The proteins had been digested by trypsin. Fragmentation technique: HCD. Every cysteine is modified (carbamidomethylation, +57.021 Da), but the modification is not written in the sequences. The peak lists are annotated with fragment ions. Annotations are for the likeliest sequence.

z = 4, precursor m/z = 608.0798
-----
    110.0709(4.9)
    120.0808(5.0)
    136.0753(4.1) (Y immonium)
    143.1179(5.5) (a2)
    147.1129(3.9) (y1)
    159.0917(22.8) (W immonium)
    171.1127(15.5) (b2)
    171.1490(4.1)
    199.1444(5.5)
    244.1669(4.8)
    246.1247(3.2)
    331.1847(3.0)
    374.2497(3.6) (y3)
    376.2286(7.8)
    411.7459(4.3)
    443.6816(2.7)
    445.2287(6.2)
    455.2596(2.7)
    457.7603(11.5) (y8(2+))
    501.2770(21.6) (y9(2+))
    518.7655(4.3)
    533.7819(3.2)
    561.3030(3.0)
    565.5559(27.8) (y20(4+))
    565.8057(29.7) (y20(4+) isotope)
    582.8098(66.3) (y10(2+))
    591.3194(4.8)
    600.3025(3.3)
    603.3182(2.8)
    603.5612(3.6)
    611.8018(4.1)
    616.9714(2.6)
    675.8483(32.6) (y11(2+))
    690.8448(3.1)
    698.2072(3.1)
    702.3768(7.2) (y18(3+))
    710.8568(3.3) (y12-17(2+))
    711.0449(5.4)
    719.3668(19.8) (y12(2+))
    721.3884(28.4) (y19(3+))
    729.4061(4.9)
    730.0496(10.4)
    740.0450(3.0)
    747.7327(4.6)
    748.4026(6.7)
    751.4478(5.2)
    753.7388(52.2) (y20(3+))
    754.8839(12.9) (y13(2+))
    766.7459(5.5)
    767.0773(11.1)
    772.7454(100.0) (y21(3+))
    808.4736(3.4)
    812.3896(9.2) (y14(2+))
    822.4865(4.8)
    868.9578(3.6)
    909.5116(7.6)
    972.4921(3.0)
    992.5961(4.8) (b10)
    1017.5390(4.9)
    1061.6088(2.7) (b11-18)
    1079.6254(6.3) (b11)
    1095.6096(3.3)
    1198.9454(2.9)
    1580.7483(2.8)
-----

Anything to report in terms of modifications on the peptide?
No modifications to list.

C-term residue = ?
Lysine, K.

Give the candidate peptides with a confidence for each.
LGPGLRVLDASWYSPGTREARK
Match probability: 0.99